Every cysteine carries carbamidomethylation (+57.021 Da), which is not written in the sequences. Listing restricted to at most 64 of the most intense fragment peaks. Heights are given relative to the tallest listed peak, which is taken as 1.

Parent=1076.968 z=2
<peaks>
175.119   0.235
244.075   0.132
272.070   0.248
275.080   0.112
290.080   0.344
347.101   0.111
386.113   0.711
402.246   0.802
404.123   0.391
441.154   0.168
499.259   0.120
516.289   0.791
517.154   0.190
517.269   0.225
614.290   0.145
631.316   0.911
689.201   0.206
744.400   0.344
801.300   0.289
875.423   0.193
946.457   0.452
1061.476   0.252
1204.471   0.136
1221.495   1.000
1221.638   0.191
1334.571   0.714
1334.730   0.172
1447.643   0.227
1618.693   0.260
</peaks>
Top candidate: ECNMGNLICDAMINN[Deamidated]NLR
Chance of being right: 0.60
Alternative assignments: ECNMGNLICDAMIN[Deamidated]NNLR (0.30)
The site of the modification is ambiguous.
Protein's organism: Homo sapiens | Measured neutral mass: 2151.921 Da
What each peak is (top candidate):
<peaks>
175.119   0.235 "y1"
244.075   0.132 "?"
272.070   0.248 "b2-H2O"
275.080   0.112 "int CN"
290.080   0.344 "b2"
347.101   0.111 "int CDA"
386.113   0.711 "b3-H2O"
402.246   0.802 "y3"
404.123   0.391 "b3"
441.154   0.168 "?"
499.259   0.120 "y4-H2O"
516.289   0.791 "?"
517.154   0.190 "b4-H2O"
517.269   0.225 "y4"
614.290   0.145 "y5-NH3"
631.316   0.911 "y5"
689.201   0.206 "b6-NH3"
744.400   0.344 "y6"
801.300   0.289 "b7-H2O"
875.423   0.193 "?"
946.457   0.452 "?"
1061.476   0.252 "?"
1204.471   0.136 "?"
1221.495   1.000 "?"
1221.638   0.191 "?"
1334.571   0.714 "?"
1334.730   0.172 "?"
1447.643   0.227 "?"
1618.693   0.260 "?"
</peaks>

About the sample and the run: Taxonomy: Homo sapiens. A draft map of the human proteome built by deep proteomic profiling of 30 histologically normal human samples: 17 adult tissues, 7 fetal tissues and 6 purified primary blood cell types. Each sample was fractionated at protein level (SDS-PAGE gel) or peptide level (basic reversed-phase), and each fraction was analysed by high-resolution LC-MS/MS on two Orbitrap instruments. The sample: clinical group: histologically normal; time: adult; material: ovary; extract: basic reversed-phase peptide fractionation; method: basic reversed-phase fractionation, LTQ Orbitrap Elite; fraction: 12. The protease used was trypsin. The spectra were recorded with HCD fragmentation.